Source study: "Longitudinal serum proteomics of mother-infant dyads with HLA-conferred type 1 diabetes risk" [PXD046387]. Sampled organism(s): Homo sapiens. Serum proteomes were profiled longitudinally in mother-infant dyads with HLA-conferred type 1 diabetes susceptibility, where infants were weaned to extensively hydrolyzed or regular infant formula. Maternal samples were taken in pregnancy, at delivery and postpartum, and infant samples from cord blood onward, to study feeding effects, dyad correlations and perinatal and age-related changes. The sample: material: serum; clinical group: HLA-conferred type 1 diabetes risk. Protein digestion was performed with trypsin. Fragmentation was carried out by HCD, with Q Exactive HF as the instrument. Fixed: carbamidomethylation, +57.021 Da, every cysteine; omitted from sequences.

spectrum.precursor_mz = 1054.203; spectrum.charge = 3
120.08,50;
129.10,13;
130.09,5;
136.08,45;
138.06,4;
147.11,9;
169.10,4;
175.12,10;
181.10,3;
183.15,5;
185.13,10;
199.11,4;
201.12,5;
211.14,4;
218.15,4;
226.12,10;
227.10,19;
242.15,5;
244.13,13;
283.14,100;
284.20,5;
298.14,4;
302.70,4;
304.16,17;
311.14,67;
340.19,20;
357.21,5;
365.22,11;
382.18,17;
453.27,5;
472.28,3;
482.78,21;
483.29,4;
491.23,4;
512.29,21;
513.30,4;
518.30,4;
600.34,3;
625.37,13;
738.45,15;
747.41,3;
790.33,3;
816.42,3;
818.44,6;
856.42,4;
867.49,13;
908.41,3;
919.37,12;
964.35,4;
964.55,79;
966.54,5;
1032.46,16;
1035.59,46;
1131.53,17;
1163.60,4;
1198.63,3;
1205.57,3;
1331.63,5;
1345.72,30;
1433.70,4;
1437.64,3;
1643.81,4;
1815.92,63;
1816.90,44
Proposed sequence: (+43.01)-SILQMSLDHHIVTPLTSLVIENEAGDER - unlikely
Interpreted peaks: 175.12 = y1; 226.12 = b2-H2O; 244.13 = b2; 304.16 = y2; 357.21 = b3; 790.33 = y7; 1032.46 = y9; 1131.53 = y10; 1205.57 = b10